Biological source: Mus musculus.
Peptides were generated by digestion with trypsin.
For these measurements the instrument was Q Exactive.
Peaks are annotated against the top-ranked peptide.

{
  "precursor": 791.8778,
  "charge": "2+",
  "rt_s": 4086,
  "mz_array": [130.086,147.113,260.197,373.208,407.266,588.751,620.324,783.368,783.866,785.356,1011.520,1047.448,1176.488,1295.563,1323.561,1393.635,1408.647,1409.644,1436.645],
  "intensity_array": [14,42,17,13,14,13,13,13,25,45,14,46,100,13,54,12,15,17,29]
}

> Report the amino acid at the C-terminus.
That is lysine (K).

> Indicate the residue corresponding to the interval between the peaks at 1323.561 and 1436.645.
Difference 113.084, in line with leucine or isoleucine (L/I) (residue mass 113.084).

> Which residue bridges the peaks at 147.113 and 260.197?
With a residue mass of 113.084, leucine or isoleucine (L/I) matches the gap of 113.084.

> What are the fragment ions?
147.113  y1
260.197  y2
407.266  y3
620.324  y10++
785.356  b7
1047.448  b9
1176.488  b10
588.751  b10++
1323.561  b11
1436.645  b12
130.086  y1-NH3
1295.563  a11
1408.647  a12
783.368  parent-NH3++
1409.644  a12 isotope

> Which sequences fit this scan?
NNDGRIDFDEFLK
Est. probability: 0.99

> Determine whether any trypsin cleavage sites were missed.
1 missed: after R5.

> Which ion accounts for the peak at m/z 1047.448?
Peak at m/z 1047.448, assigned b9: the first 9 residues (NNDGRIDFD), charge 1+.

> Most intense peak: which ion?
The ion b10 gives the peak at m/z 1176.488; it corresponds to the first 10 residues (NNDGRIDFDE), charge 1+.